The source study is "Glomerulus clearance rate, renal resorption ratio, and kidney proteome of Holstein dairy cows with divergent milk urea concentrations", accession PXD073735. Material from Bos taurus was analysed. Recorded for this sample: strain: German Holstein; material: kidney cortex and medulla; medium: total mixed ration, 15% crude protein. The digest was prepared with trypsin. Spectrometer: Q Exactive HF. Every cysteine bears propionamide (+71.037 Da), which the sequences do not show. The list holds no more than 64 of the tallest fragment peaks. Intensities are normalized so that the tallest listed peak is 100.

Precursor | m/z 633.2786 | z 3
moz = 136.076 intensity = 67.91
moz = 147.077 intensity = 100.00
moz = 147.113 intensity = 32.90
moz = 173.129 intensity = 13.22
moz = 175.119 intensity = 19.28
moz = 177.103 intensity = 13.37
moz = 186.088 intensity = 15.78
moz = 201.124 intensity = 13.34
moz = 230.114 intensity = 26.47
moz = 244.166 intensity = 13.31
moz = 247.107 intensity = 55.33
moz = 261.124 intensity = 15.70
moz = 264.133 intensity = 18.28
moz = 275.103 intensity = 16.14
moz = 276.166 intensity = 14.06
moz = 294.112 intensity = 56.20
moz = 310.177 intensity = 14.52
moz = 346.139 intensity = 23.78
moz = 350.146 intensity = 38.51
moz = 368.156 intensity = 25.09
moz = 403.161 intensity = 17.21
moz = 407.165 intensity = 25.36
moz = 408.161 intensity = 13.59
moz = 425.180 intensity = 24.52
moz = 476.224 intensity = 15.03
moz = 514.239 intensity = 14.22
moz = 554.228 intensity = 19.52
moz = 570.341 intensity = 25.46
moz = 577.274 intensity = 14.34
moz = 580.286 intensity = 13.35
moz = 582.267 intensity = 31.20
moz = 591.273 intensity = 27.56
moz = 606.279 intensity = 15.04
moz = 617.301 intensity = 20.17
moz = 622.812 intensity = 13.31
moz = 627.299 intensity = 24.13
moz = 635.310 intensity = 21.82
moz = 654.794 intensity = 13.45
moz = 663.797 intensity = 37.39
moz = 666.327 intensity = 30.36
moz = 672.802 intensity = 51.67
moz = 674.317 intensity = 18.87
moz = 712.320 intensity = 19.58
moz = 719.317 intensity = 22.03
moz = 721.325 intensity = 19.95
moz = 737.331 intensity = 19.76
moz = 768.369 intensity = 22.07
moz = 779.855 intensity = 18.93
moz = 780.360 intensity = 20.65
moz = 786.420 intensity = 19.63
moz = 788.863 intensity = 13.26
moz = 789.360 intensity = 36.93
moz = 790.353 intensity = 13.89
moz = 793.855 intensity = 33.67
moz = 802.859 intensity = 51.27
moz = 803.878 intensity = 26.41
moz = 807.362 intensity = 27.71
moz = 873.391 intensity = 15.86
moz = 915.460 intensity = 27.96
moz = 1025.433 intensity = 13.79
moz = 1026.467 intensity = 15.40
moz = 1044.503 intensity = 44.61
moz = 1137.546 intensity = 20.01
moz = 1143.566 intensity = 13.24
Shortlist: {"ETHGPLGDW(+31.99)RYPYM(+15.99)Q": "probable"}
Modifications: dioxidation on W9 and oxidation on M14
Theoretical neutral mass: 1896.8101 Da
Bonds covered: 10 of 14
Source protein: Delta-1-pyrroline-5-carboxylate dehydrogenase, mitochondrial (ALDH4A1, A7YWE4)
Position in protein: 549-563
Organism: Bos taurus
Precursor neutral mass: 1896.814 Da
Fragment assignments: 147.077 is y1, 294.112 is y2, 554.228 is y4, 873.391 is y6, 737.331 is y11^2+, 368.156 is b3, 425.180 is b4, 635.310 is b6, 807.362 is b8, 1025.433 is b9, 591.273 is b10^2+, 672.802 is b11^2+, 721.325 is b12^2+, 802.859 is b13^2+, 230.114 is y2-CH4SO, 350.146 is b3-H2O, 407.165 is b4-H2O, 617.301 is b6-H2O, 789.360 is b8-H2O, 582.267 is b10-H2O^2+, 663.797 is b11-H2O^2+, 712.320 is b12-H2O^2+, 793.855 is b13-H2O^2+, 261.124 is internal-YP, 408.161 is internal-PYM(+15.99), 580.286 is internal-RYPY, 136.076 is immonium Y